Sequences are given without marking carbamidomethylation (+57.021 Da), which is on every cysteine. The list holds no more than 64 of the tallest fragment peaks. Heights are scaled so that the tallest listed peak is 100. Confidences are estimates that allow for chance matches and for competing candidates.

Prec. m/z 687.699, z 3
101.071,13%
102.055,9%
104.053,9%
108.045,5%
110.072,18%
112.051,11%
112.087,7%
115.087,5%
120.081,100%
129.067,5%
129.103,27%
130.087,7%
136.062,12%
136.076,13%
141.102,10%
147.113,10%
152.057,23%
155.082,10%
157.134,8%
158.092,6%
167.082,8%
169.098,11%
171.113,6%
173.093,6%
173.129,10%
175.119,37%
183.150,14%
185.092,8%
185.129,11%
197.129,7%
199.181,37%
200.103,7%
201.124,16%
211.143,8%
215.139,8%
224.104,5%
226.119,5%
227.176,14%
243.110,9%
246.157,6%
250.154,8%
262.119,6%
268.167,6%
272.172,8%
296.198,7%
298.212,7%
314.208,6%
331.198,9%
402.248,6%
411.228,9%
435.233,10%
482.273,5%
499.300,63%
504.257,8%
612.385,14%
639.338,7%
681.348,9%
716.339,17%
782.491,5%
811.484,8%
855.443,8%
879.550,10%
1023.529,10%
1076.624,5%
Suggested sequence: LISLFNQAQS[+79.9663]PGLIPGVAR
Estimated confidence: confident
PTMs: phosphorylation on S10 | Elemental formula: C90H150N25O28P | Calculated monoisotopic mass: 2060.0820 Da | Precursor neutral mass: 2060.075 Da
Ion assignments: imm(F) (120.081), y5 (499.300), a2 (199.181), y1 (175.119), int IS (201.124), y6 (612.385), int IP-CO (183.150), b2 (227.176), imm(Q) (101.071), int PG (155.082), y9 (879.550), int IS-CO (173.129), int NQ (243.110), y5(2+) (250.154), int IP (211.143), b3-H2O (296.198), int QA (200.103), imm(R-NH3) (112.087), int PGL (268.167), y4 (402.248), int GL (171.113), y1-NH3 (158.092), int FN (262.119), b3 (314.208), y2 (246.157), y11-H3PO4 (1076.624), y5-NH3 (482.273), y8 (782.491)

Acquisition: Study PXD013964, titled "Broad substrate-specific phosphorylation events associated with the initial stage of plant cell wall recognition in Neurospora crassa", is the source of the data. The sample was prepared from Neurospora crassa. Recorded for this sample: strain: FGSC 2489; genotype: wild type; medium: Vogel's salts, pre-grown on 2% sucrose; treatment: D-glucose; dose: 2 mM; time: 2 minute; extract: IMAC phosphopeptide enrichment. Measured on Q Exactive.